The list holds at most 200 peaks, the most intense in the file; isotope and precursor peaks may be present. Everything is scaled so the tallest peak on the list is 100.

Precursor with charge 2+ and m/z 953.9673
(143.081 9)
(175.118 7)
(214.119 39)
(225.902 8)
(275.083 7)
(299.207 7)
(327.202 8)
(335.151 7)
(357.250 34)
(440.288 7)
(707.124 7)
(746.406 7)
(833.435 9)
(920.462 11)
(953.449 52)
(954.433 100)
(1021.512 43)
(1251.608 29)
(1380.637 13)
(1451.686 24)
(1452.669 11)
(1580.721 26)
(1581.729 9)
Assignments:
y3 +PLK	357.250
y7	746.406
y8 +S	833.435
y9 +S	920.462
y10 +T	1021.512
y12 +TE	1251.608
y13 +E	1380.637
y14 +A	1451.686
y15 +E	1580.721
b2 +AA	143.081
b3 +A	214.119
b4 +I	327.202
y4-H2O	440.288
a4	299.207
y15 13C	1581.729
Possible identities:
- AAAIEAETETSSSNSTPLK [almost certain, 99%]
Mods: none
Molecular formula: C78H131N21O34
Calculated monoisotopic mass: 1905.9167 Da
Share of listed intensity explained: 58%
Source protein: 2-C-methyl-D-erythritol 2,4-cyclodiphosphate synthase (ISPF, A0A3Q7HWC5)
Position in protein: 78-96
Taxon: Solanum lycopersicum
Neutral mass: 1905.920 Da
Residues whose order the peaks leave open: T8-E9, S13-T16, P17-K19

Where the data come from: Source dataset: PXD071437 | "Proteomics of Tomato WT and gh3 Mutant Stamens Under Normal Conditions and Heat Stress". The sample is from Solanum lycopersicum. Sample conditions: strain: Micro-Tom; material: stamens from 10 mm floral buds. Enzymatic digestion was performed using trypsin. The experiment used Q Exactive as its mass spectrometer.